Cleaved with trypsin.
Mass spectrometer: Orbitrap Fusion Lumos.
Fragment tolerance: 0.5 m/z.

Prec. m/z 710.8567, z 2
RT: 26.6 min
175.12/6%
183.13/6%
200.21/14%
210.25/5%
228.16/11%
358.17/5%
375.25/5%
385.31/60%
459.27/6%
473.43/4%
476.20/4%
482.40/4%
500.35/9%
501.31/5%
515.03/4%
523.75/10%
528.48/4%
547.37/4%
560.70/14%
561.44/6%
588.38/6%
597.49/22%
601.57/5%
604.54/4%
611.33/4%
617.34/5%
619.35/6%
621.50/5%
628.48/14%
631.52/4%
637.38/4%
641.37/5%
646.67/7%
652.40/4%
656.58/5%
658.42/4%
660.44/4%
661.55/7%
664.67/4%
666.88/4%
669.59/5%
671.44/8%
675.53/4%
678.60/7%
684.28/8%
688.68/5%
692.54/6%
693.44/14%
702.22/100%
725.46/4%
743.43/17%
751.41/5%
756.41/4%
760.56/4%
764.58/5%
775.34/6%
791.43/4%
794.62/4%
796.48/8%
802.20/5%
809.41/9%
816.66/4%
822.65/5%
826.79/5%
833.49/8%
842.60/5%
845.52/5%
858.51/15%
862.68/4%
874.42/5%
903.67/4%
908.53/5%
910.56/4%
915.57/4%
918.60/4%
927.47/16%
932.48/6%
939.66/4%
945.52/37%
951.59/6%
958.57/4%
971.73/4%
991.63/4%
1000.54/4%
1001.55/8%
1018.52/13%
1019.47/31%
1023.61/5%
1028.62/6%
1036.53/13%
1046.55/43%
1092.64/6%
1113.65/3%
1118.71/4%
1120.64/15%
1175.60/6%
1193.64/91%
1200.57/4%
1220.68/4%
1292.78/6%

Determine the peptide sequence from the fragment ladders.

With a charge of 2+, the precursor at m/z 710.8567 amounts to 1419.699 Da as a neutral molecule.

y ions, from the C-terminus, starting at water plus a proton (19.018):
y1 175.12: +156.10 = R
y3 385.31: +210.19 = a gap consistent with L/I + P
y4 500.35: +115.04 = D
y5 628.48: +128.13 = K/Q
y6 743.43: +114.95 = D
y7 858.51: +115.08 = D
y8 945.52: +87.01 = S
y9 1046.55: +101.03 = T
y10 1193.64: +147.09 = F
y11 1292.78: +99.14 = V
Delta (MH+ - last y): 127.93 = K/Q

b series, N-terminal residue first, counted from a proton (1.007):
b2 228.16: +227.15 = a gap consistent with A + R, or K/Q + V, or L/I + N
b3 375.25: +147.09 = F
b ion 1036.53: +661.28 = an unread stretch
Last b ion to MH+ minus water: 366.17 = an unread stretch

The steps fix (K/Q)VFTSDD(K/Q)D[210.19]R, where a mass stands for residues that they leave open.

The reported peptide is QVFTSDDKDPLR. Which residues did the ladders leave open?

Gap 210.19 -> PL (210.137)
Its calculated mass is 1419.699 Da, and the precursor gives 1419.699.

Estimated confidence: 99%
Interpreted peaks: 175.12 [y1], 200.21 [a2], 210.25 [b2-H2O], 228.16 [b2], 358.17 [b3-NH3], 375.25 [b3], 385.31 [y3], 459.27 [b4-NH3], 482.40 [y4-H2O], 500.35 [y4], 523.75 [y9 2+], 597.49 [y10 2+], 628.48 [y5], 660.44 [b6-H2O], 702.22 [precursor-H2O 2+], 725.46 [y6-H2O], 743.43 [y6], 775.34 [b7-H2O], 858.51 [y7], 927.47 [y8-H2O], 945.52 [y8], 1018.52 [b9-H2O], 1019.47 [b9-NH3], 1028.62 [y9-H2O], 1036.53 [b9], 1046.55 [y9], 1175.60 [y10-H2O], 1193.64 [y10], 1292.78 [y11]